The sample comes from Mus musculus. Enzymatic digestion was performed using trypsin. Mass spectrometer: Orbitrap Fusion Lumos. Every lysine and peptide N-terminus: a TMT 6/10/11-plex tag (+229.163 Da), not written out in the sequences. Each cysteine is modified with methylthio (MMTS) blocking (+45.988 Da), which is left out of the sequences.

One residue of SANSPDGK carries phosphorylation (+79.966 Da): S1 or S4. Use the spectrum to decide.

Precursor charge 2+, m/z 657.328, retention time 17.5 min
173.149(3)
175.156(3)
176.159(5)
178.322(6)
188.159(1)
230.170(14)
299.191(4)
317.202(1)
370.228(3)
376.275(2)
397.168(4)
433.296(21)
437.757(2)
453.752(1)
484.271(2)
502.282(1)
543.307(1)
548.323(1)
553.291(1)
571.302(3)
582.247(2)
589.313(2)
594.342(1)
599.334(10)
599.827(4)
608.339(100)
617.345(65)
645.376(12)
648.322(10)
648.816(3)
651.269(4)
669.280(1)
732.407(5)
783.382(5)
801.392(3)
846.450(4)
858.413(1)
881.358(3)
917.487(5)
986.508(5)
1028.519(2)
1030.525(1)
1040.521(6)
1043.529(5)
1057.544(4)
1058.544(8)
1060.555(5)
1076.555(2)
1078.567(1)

S1 bears the modification, and the peptide is S(ph)ANSPDGK. S1 fits b1+ at 397.168, y5+ at 732.407 and y7+ at 917.487; the alternative, S4, fails to.

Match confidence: secure, 99%
Fragment matches: 376.275 y1+, 433.296 y2+, 548.323 y3+, 645.376 y4+, 732.407 y5+, 846.450 y6+, 917.487 y7+, 397.168 b1+, 582.247 b3+, 669.280 b4+, 881.358 b6+, 370.228 b2-H3PO4+, 484.271 b3-H3PO4+, 571.302 b4-H3PO4+, 651.269 b4-H2O+, 783.382 b6-H3PO4+, 608.339 prec-H3PO4++, 648.322 prec-H2O++, 648.816 prec-NH3++, 230.170 cleaved tag